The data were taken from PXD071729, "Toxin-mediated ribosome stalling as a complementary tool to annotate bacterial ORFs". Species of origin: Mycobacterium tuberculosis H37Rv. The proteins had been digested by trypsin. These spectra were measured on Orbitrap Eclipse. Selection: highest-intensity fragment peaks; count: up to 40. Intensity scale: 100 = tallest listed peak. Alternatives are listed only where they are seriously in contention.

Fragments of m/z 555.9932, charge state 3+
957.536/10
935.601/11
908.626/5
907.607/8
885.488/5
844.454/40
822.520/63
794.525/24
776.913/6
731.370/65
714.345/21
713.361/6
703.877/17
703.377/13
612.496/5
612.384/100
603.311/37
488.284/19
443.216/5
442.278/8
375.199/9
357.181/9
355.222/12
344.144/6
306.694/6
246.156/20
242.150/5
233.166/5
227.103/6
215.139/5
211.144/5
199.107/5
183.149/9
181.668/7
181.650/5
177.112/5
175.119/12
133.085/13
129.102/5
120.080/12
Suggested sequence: RLATLGPLLQDLEAR
Posterior probability: 0.99
Elemental formula: C73H128N22O22 | Calculated monoisotopic mass: 1664.9574 Da | Share of listed intensity explained: 78% | Backbone bonds with an ion: 10 of 14 | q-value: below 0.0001 | Species: Mycobacterium tuberculosis | Neutral mass: 1664.958 Da | Residues whose order the peaks leave open: R1-T4, L5-G6
Explained peaks: 175.119 y1; 183.149 PL-CO internal; 211.144 PL internal; 215.139 TL internal; 242.150 LQ internal; 246.156 y2; 306.694 b6++; 355.222 b7++; 375.199 y3; 442.278 b4; 488.284 y4; 603.311 y5; 612.384 b6; 713.361 y6-H2O; 714.345 y6-NH3; 731.370 y6; 794.525 a8; 822.520 b8; 844.454 y7; 907.607 a9; 935.601 b9; 957.536 y8